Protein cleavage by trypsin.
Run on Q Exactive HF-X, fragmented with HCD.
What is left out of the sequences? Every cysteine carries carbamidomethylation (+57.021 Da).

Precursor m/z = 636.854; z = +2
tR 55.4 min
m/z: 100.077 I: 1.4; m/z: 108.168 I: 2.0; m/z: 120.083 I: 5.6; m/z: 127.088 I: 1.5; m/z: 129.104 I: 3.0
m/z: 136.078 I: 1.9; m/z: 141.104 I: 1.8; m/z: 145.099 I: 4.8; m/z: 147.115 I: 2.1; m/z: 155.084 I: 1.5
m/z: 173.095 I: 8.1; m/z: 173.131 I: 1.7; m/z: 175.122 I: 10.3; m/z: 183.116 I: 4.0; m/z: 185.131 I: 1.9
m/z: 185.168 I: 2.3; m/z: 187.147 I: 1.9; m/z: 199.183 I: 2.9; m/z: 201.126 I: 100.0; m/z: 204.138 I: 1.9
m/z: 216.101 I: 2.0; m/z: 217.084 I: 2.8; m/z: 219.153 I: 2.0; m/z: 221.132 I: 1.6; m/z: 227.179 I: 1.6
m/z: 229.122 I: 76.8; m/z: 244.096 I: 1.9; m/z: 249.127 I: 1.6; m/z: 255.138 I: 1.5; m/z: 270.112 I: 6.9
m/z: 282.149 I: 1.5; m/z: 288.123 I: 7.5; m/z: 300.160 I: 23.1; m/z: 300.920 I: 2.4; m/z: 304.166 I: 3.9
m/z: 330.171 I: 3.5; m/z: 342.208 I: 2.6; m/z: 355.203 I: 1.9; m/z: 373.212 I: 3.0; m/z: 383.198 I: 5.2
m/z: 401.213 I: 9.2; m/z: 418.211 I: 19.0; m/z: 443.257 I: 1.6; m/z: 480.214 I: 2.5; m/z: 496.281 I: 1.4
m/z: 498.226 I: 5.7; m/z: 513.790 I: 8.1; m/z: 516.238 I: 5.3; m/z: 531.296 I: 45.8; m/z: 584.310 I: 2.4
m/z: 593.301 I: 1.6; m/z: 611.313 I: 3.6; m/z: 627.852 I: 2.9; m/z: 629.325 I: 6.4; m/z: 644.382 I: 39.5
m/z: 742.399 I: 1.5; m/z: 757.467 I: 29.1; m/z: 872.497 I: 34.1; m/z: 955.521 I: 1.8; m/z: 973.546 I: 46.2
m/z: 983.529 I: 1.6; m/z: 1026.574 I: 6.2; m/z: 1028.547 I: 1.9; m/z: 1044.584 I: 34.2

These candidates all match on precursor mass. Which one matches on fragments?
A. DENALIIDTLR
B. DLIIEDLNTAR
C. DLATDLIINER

Choice C, DLATDLIINER. How many b and y ions does each candidate match? 1 for A, 4 for B and 13 for C.

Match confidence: confident
Marked peaks: 145.099 [int AT-CO], 155.084 [int AT-H2O], 173.095 [int AT], 175.122 [y1], 185.131 [int LA], 199.183 [int LI-CO], 201.126 [a2], 216.101 [int NE-CO], 217.084 [int TD], 227.179 [int LI], 229.122 [b2], 244.096 [int NE], 270.112 [int ATD-H2O], 282.149 [b3-H2O], 288.123 [int ATD], 300.160 [b3], 304.166 [y2], 330.171 [int TDL], 342.208 [int DLI], 373.212 [a4], 383.198 [b4-H2O], 401.213 [b4], 418.211 [y3], 443.257 [int TDLI], 498.226 [b5-H2O], 513.790 [y9-H2O++], 516.238 [b5], 531.296 [y4], 611.313 [b6-H2O], 627.852 [parent-H2O++], 629.325 [b6], 644.382 [y5], 757.467 [y6], 872.497 [y7], 973.546 [y8], 1026.574 [y9-H2O], 1044.584 [y9]